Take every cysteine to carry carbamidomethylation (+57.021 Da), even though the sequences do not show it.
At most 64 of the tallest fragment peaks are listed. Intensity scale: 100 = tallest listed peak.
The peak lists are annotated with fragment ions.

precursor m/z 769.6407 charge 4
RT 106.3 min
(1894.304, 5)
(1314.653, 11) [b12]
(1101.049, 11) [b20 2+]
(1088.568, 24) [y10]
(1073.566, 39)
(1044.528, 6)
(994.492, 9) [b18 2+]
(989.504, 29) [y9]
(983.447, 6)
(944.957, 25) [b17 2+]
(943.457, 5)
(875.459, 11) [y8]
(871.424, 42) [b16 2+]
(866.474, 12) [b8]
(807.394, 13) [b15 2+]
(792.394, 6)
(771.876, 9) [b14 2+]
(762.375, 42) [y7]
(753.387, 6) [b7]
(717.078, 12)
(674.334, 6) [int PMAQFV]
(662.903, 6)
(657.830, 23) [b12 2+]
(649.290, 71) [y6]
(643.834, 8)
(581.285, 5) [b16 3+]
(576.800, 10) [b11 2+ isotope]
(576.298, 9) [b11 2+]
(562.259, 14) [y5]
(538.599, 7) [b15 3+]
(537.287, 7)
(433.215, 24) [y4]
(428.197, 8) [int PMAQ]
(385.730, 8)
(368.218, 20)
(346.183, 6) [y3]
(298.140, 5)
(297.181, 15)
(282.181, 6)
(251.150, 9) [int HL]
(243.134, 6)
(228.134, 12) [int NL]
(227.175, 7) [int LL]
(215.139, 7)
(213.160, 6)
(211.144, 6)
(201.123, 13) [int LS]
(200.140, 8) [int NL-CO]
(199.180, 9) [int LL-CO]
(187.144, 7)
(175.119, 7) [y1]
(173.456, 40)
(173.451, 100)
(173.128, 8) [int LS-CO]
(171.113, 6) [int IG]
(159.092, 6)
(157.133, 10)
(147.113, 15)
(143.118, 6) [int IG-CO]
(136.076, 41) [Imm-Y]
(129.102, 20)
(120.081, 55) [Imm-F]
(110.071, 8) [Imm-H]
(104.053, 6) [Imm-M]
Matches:
#1 KSTDHLAIGPMYPMAQFVVNLLSESGNR: 0.99
Formula: C135H215N37O41S2
Error: +0.6 ppm
Backbone bonds with an ion: 17 of 27
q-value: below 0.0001
Organism: Sulfurospirillum multivorans
Order not fixed by the main ion series: K1-A7, G9-M11, P13-M14, G26-N27

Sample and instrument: Species listed for the study: Sulfurospirillum multivorans and Sulfurospirillum cavolei NBRC 109482. Conditions of this sample: material: cells; extract: crude extract, short SDS gel cleanup. The proteins were cleaved with trypsin. Instrument: Orbitrap Fusion; fragmentation: HCD.